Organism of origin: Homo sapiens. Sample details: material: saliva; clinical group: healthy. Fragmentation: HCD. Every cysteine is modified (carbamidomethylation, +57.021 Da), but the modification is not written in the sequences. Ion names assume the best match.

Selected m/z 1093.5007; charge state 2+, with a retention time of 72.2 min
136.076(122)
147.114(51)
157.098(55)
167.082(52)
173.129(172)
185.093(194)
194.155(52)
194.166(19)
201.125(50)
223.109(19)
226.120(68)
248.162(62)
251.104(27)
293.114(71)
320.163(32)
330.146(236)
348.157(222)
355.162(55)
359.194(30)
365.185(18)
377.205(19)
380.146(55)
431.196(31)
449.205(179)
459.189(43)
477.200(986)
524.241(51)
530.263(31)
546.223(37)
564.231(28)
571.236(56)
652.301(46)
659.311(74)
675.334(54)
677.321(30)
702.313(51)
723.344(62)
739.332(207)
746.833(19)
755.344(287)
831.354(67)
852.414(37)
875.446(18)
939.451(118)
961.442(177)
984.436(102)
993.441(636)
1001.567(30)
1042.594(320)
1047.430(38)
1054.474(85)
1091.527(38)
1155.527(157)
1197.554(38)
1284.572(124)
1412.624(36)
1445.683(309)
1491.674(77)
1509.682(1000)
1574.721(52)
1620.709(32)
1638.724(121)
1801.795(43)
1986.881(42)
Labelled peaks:
147.11	y1
248.16	y2
377.21	y3
524.24	y4
652.30	y5
739.33	y6
852.41	y7
939.45	y8
1054.47	y9
1155.53	y10
1284.57	y11
1412.62	y12
1509.68	y13
755.34	y13(2+)
1638.72	y14
1801.80	y15
993.44	y17(2+)
201.13	b2
677.32	b6
359.19	y3-H2O
675.33	y6-CH4SO
875.45	y8-CH4SO
1091.53	y10-CH4SO
1445.68	y13-CH4SO
1491.67	y13-H2O
723.34	y13-CH4SO(2+)
746.83	y13-NH3(2+)
1574.72	y14-CH4SO
1620.71	y14-H2O
961.44	y17-CH4SO(2+)
984.44	y17-H2O(2+)
530.26	b5-H2O
659.31	b6-H2O
173.13	a2
157.10	int(PS-CO)
167.08	int(PS-H2O)
185.09	int(PS)
223.11	int(SY-CO)
226.12	int(PQ)
251.10	int(SY)
293.11	int(YE)
330.15	int(PSY-H2O)
348.16	int(PSY)
355.16	int(EPQ)
380.15	int(SYE)
477.20	int(PSYE)
571.24	int(PQETD)
702.31	int(PSYEPQ)
136.08	imm Y
Possible identities:
1. SIPSYEPQETDSLSQM(ox)ETK: firm, 99%
Mods: oxidation on M16; Intensity explained: 87%; Species: Homo sapiens; Measured neutral mass: 2184.987 Da